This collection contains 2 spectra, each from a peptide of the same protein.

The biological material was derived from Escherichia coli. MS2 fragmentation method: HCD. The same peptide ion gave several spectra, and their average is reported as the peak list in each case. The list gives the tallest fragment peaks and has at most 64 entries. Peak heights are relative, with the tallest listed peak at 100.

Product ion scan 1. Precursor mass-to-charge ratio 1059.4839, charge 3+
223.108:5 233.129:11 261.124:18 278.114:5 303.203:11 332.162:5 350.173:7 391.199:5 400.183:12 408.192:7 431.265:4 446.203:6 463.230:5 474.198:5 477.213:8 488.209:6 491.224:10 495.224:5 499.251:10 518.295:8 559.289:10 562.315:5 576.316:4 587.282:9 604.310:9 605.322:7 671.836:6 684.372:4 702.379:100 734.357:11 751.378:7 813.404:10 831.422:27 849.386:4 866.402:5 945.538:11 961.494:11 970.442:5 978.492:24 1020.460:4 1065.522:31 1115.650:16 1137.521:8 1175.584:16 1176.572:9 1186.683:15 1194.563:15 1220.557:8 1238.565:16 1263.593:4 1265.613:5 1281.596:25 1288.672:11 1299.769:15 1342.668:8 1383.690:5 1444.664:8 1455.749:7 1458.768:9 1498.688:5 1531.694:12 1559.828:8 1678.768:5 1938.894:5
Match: GGVNYLFDN[Deamidated]GVTPYFSYSESFEPSSQVGK
Estimated confidence: 99%
Fragment assignments: {"233.129": "int. PY-CO", "261.124": "int. PY", "278.114": "int. NY", "303.203": "y3", "391.199": "int. NYL", "400.183": "int. PSSQ", "408.192": "int. PYF", "431.265": "y4", "463.230": "a5", "474.198": "b5-NH3", "491.224": "b5", "495.224": "int. PYFS", "499.251": "int. PSSQV", "518.295": "y5", "576.316": "a6", "587.282": "b6-NH3", "604.310": "b6", "605.322": "y6", "684.372": "y7-H2O", "702.379": "y7", "734.357": "b7-NH3", "751.378": "b7", "813.404": "y8-H2O", "831.422": "y8", "849.386": "b8-NH3", "866.402": "b8", "978.492": "y9", "1020.460": "y18²⁺", "1065.522": "y10", "1137.521": "b11", "1194.563": "y11", "1220.557": "b12-H2O", "1238.565": "b12", "1263.593": "y12-H2O", "1281.596": "y12", "1444.664": "y13", "1498.688": "b14", "1531.694": "y14", "1678.768": "y15", "1938.894": "y17"}

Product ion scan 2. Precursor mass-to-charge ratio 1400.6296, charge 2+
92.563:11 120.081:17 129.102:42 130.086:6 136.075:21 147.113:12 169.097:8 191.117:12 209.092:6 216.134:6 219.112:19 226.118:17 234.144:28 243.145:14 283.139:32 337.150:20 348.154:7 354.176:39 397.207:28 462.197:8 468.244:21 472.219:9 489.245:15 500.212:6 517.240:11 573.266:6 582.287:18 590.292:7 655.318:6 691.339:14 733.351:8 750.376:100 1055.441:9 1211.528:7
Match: FAENKTSQNSVYGYGVCSDPANAYSK
Estimated confidence: 99%
Fragment assignments: {"120.081": "immonium F", "129.102": "y1-H2O", "130.086": "y1-NH3", "136.075": "immonium Y", "147.113": "y1", "169.097": "int. PA", "191.117": "a2", "216.134": "y2-H2O", "219.112": "b2", "234.144": "y2", "243.145": "int. NK", "283.139": "int. PAN", "348.154": "b3", "354.176": "int. PANA", "397.207": "y3", "462.197": "b4", "468.244": "y4", "517.240": "int. PANAY", "573.266": "b5-NH3", "582.287": "y5", "590.292": "b5", "691.339": "b6", "733.351": "y7-NH3", "750.376": "y7", "1055.441": "y10", "1211.528": "y12"}

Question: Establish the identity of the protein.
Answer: Ferrichrome outer membrane transporter/phage receptor (fhuA, P06971).

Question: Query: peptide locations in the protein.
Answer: FAENKTSQNSVYGYGVCSDPANAYSK (335-360), GGVNYLFDNGVTPYFSYSESFEPSSQVGK (513-541).

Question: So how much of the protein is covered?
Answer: Residues covered: 55; residues in the protein: 747; coverage: 7%.